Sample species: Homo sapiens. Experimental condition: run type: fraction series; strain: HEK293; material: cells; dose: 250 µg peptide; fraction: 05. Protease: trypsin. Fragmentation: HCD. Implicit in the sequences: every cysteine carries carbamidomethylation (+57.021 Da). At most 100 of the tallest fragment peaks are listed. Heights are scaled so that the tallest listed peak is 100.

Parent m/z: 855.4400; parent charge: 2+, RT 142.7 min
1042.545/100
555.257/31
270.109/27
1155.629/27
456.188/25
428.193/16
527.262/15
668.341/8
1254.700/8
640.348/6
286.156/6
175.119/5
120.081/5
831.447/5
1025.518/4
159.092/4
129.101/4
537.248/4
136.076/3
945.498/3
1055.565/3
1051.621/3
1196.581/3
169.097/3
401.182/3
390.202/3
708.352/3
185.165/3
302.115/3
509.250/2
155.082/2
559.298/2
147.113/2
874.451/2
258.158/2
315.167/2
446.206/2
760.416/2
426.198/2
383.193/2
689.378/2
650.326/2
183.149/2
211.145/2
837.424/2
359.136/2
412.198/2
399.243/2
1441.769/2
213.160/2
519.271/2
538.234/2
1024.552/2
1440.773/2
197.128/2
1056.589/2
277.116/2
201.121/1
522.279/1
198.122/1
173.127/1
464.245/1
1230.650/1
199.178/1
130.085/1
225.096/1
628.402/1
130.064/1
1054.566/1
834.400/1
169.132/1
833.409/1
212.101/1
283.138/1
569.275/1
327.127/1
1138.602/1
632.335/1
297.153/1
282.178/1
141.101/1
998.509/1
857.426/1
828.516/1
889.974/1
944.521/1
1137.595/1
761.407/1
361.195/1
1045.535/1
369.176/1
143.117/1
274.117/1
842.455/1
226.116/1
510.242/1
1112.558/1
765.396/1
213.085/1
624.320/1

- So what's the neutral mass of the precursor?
  1708.865 Da, found by subtracting 1.00728 from the m/z and multiplying the difference by 2.

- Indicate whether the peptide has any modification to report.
  None.

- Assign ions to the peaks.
  175.119 (y(1) +R), 361.195 (y(2) +W), 519.271 (y(4) +GT), 689.378 (y(6) +GL), 760.416 (y(7) +A), 874.451 (y(8) +N), 945.498 (y(9) +A), 1042.545 (y(10) +P), 1155.629 (y(11) +I), 1254.700 (y(12) +V), 1440.773 (y(13) +W), 155.082 (b(2) +PG), 270.109 (b(3) +D), 456.188 (b(4) +W), 555.257 (b(5) +V), 668.341 (b(6) +I), 765.396 (b(7) +P), 857.426 (y(8)-NH3), 464.245 (y(9)-H2O²⁺), 1025.518 (y(10)-NH3), 1138.602 (y(11)-NH3), 537.248 (b(5)-H2O), 650.326 (b(6)-H2O), 428.193 (a(4)), 527.262 (a(5)), 640.348 (a(6)), 169.097 (internal PA), 183.149 (internal IP-CO), 185.165 (internal VI-CO), 211.145 (internal IP), 213.160 (internal VI), 274.117 (internal DW-CO), 286.156 (internal WV), 302.115 (internal DW), 359.136 (internal GDW), 399.243 (internal WVI), 401.182 (internal DWV), 159.092 (imm. W), 1441.769 (y(13) M+1)

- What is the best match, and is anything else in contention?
  PGDWVIPANAGLGTWR
How sure: near certain, 99%

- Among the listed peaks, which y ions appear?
  y1, y2, y4, y6, y7, y8, y9, y10, y11, y12 and y13.

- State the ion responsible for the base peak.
  m/z: 1042.545 | Ion: y(10) | Description: the last 10 residues (PANAGLGTWR), charge 1+

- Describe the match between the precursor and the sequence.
  Theoretical m/z = 855.4415, thus error = -1.8 ppm.

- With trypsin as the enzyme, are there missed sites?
  Missed sites: 0.